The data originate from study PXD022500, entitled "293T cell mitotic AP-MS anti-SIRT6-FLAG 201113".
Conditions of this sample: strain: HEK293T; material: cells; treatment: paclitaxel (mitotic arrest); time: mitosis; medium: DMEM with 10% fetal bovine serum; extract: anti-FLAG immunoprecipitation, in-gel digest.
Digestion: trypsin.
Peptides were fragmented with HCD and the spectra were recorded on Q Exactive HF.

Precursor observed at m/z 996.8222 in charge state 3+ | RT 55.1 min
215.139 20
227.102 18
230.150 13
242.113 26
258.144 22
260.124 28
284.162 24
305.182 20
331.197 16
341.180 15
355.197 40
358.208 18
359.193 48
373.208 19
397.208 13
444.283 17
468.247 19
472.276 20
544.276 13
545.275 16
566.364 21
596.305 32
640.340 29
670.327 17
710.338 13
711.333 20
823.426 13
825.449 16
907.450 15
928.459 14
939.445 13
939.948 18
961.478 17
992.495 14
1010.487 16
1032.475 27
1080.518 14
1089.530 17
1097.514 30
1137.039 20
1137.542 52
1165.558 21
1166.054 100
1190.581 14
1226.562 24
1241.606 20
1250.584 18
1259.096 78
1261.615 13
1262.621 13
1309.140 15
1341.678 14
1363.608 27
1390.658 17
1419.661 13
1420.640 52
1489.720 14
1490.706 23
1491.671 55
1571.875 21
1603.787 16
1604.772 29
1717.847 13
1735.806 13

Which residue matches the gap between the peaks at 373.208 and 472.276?
The distance between the peaks is 99.068, which fits the residue mass of valine (V), 99.068.

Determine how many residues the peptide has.
The peptide is 28 residues long.

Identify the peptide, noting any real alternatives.
1) ITSAVWGPLGEC[+57.0215]IIAGHESGELN[+0.9840]QYSAK (90%)

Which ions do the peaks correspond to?
305.182 [y3 +SAK], 468.247 [y4 +Y], 596.305 [y5 +Q], 711.333 [y6 +N[+0.9840]], 1010.487 [y9 +GEL], 1097.514 [y10 +S], 1226.562 [y11 +E], 1363.608 [y12 +H], 1420.640 [y13 +G], 1491.671 [y14 +A], 1604.772 [y15 +I], 1717.847 [y16 +I], 939.445 [y17++ +C[+57.0215]], 1032.475 [y19++ +GE], 1137.542 [y21++ +PL], 1166.054 [y22++ +G], 1259.096 [y23++ +W], 215.139 [b2 +IT], 373.208 [b4 +SA], 472.276 [b5 +V], 1250.584 [y23-NH3++], 284.162 [b3-H2O], 355.197 [b4-H2O], 640.340 [b6-H2O], 444.283 [a5], 242.113 [internal TSA-H2O], 258.144 [internal SAV], 260.124 [internal TSA], 359.193 [internal TSAV], 397.208 [internal PLGE], 670.327 [internal PLGEC[+57.0215]I], 939.948 [y17++ 13C]

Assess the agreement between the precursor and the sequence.
By calculation the m/z is 996.8184, which means an error of +3.8 ppm.

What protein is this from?
Eukaryotic translation initiation factor 3 subunit I (EIF3I, Q13347), residues 149 to 176.

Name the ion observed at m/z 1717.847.
The ion observed at m/z 1717.847 is y16. It represents the last 16 residues (IIAGHESGELNQYSAK), charge 1+.

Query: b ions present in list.
b2, b4 and b5.